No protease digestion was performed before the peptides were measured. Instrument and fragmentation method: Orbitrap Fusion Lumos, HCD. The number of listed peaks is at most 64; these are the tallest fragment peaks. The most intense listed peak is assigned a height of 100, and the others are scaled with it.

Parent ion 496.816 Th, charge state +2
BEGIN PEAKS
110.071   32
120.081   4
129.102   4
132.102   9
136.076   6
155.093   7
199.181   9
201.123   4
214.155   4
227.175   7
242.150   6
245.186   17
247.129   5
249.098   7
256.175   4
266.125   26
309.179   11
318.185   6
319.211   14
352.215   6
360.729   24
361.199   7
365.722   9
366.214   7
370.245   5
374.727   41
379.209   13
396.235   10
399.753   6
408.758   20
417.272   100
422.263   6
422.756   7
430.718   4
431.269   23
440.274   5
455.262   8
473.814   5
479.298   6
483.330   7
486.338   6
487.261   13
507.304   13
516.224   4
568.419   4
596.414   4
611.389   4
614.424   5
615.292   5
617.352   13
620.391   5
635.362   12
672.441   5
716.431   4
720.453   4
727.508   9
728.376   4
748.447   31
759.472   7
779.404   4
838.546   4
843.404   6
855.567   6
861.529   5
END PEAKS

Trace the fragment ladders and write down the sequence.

In neutral form, the 2+ precursor at m/z 496.816 has a mass of 991.617 Da.

y series (read from the C-terminus; start 19.018, water plus a proton):
y1 132.102: +113.084 = L/I
y2 245.186: +113.084 = L/I
y? 614.424: +369.238 = an open gap
y? 727.508: +113.084 = L/I
y? 855.567: +128.059 = Q
Subtracting the last y ion from MH+: 137.06 = H

b series, read from the N-terminus, beginning at a proton (1.007):
b2 266.125: +265.118 = possibly H + Q (order not shown)
b3 379.209: +113.084 = L/I
b4 507.304: +128.095 = K
b5 635.362: +128.058 = Q
b6 748.447: +113.085 = L/I
b7 861.529: +113.082 = L/I
Beyond the last b ion, up to the whole peptide (MH+, less water): 113.09 = L/I

Assigned peptide HQLKQLLL, theoretical mass 991.618 Da. Note that the steps do not separate L from I.

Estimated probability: 99%
Identified fragments:
  132.102 y1 +L
  245.186 y2 +L
  614.424 y5 +KQL
  727.508 y6 +L
  855.567 y7 +Q
  266.125 b2 +HQ
  379.209 b3 +L
  507.304 b4 +K
  635.362 b5 +Q
  318.185 b5++
  748.447 b6 +L
  374.727 b6++
  861.529 b7 +L
  431.269 b7++
  227.175 y2-H2O
  838.546 y7-NH3
  249.098 b2-NH3
  361.199 b3-H2O
  617.352 b5-H2O
  309.179 b5-H2O++
  365.722 b6-H2O++
  366.214 b6-NH3++
  422.263 b7-H2O++
  422.756 b7-NH3++
  720.453 a6
  214.155 internal-QL-CO
  242.150 internal-QL
  370.245 internal-QLK
  483.330 internal-LKQL
  110.071 H immonium